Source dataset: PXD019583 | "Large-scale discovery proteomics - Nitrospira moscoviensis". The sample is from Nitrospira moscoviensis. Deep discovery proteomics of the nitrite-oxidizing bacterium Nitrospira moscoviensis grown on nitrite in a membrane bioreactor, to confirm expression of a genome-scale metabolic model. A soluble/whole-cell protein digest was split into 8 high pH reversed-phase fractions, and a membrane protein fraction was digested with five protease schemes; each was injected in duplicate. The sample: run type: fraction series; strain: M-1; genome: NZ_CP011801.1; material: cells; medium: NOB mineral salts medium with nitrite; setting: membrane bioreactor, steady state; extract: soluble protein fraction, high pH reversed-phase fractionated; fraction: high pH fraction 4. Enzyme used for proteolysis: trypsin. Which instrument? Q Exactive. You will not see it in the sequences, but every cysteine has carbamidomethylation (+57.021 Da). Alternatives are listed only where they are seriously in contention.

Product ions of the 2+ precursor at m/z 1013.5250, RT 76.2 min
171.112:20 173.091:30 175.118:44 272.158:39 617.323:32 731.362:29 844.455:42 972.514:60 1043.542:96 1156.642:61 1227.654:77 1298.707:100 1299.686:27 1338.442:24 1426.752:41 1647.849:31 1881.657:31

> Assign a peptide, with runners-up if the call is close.
GLTAEQQAALAQLNAEELR
Estimated confidence: 0.99

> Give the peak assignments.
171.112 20 b2
173.091 30 internal TA
175.118 44 y1
272.158 39 b3
617.323 32 y5
731.362 29 y6
844.455 42 y7
972.514 60 y8
1043.542 96 y9
1156.642 61 y10
1227.654 77 y11
1298.707 100 y12
1299.686 27 ?
1338.442 24 ?
1426.752 41 y13
1647.849 31 ?
1881.657 31 ?

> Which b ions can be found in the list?
b2 and b3.